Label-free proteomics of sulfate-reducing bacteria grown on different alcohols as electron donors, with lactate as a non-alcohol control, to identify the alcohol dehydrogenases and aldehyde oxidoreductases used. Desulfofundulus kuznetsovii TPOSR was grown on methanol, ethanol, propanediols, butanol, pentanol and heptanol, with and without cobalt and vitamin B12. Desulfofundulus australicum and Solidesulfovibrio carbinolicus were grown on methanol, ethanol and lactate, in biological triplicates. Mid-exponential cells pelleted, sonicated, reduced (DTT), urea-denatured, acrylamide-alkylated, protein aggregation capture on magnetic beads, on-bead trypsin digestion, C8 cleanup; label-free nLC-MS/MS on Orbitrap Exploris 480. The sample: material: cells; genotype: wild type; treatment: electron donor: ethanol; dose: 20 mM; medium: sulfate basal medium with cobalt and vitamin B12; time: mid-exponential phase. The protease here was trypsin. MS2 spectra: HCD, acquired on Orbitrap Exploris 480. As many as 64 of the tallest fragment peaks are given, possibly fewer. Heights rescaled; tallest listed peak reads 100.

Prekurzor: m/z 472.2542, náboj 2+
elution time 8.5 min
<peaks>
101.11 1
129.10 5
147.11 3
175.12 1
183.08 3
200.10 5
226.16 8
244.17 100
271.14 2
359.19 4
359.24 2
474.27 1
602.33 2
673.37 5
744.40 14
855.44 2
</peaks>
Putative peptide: AQAAQDALR - very high, 99%
Mods: none
Elemental formula: C38H66N14O14
Calculated monoisotopic mass: 942.4883 Da
Mass error: +5.9 ppm
Backbone bonds with an ion: 6 of 8
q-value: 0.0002
Observed mass: 942.494 Da
Order not shown by the fragments: A1-Q2, A7-L8
Annotation:
y1: 175.12
b2-NH3: 183.08
b2: 200.10
b3: 271.14
y3: 359.24
y4: 474.27
y5: 602.33
y6: 673.37
y7: 744.40
y8-NH3: 855.44